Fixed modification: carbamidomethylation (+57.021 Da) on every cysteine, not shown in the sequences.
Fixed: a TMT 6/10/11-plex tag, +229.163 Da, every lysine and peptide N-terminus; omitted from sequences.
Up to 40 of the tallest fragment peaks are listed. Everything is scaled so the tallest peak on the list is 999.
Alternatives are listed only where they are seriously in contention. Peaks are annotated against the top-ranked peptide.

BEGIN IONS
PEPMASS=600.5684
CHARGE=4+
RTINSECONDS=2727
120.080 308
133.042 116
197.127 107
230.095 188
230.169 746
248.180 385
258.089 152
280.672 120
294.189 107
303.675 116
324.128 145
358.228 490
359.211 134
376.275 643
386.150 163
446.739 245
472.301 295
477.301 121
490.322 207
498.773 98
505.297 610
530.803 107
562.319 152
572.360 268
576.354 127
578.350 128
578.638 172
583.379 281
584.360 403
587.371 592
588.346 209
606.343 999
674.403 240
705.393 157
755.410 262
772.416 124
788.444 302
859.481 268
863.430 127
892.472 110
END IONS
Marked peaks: Imm-F 120.080, Imm-C(cam) 133.042, internal-PC-CO 230.095, cleaved tag 230.169, internal-PC 258.089, y3^2 294.189, internal-ADH 324.128, b1 358.228, y1 376.275, internal-PCQ 386.150, a2 477.301, y2 490.322, y7^2 498.773, b2 505.297, a3 578.350, y3 587.371, b3 606.343, y4 674.403, y5 788.444, y6 859.481, b5 863.430
Best match: QFTPCQLLADHANSPNK [firm, 99%]
Monoisotopic mass: 2398.2469 Da
Precursor error: -1.0 ppm
Share of listed intensity explained: 64%
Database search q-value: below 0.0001
Source protein: Trifunctional enzyme subunit alpha, mitochondrial (HADHA, P40939)
Order not shown by the fragments: P4-C5, Q6-D10

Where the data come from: The analysed material came from Homo sapiens. Conditions of this sample: strain: SaOS-2; material: osteosarcoma cells; tmt mix: MST4 overexpression and empty vector control, three replicates each. Digestion of the proteins employed trypsin. The peptide ions were fragmented by HCD; the mass spectrometer was Orbitrap Fusion.